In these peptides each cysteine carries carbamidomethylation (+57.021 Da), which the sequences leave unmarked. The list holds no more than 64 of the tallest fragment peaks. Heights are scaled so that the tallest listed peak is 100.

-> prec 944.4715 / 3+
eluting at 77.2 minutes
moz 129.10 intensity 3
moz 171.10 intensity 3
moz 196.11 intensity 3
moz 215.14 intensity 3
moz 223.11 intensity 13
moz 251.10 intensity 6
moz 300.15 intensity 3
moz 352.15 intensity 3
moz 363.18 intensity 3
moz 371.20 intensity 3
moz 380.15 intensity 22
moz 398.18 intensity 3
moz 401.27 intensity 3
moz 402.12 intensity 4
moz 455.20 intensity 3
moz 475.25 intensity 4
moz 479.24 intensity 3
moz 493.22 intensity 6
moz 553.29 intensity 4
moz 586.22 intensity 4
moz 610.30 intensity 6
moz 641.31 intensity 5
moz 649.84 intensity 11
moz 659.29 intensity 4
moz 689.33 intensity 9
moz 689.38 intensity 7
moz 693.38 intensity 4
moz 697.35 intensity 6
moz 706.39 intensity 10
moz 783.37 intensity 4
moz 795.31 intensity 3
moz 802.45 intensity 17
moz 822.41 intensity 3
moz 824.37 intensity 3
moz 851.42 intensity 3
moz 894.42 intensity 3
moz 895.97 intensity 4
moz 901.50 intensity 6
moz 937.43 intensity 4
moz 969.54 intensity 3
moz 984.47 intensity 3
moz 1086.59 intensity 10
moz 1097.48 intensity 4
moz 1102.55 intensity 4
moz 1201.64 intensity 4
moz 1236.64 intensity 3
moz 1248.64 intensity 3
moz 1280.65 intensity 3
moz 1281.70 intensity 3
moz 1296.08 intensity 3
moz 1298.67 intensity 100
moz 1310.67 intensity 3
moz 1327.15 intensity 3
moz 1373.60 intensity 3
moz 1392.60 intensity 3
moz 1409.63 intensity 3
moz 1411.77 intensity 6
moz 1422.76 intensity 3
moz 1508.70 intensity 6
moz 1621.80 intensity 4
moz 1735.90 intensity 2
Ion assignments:
y6: 822.41
y7 +D: 937.43
y8 +C: 1097.48
y10++ +AL: 641.31
y11 +Q: 1409.63
y12 +V: 1508.70
y13 +L: 1621.80
y22++: 1310.67
b6: 697.35
b13: 1422.76
y1-H2O: 129.10
y11-NH3: 1392.60
Sequence: NPDEKITGQNILVQALCDFRQDEK
Conf.: 0.90
Modifications: only the fixed ones | Formula: C120H195N35O42S | Mass error: +0.3 ppm | Explained intensity: 12% | Backbone bonds with an ion: 9 of 23 | Precursor neutral mass: 2830.393 Da | Order not fixed by the main ion series: N1-P2, D3-I6, T7-I11, A15-L16, F19-K24

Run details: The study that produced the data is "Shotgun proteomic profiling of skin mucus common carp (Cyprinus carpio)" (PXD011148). Biological source: Cyprinus carpio. The study examines how common carp skin mucus proteins change after exposure to the ciliate parasite Ichthyophthirius multifiliis. Fish were exposed by cohabitation with naturally infected gourami, and their skin mucus was sampled at 1 and 9 days post-exposure, alongside non-exposed controls (3 fish per group). Experimental condition: material: skin mucus; treatment: non-exposed control; group: non-exposed control. The proteins were cleaved with trypsin. Data acquired on TripleTOF 5600.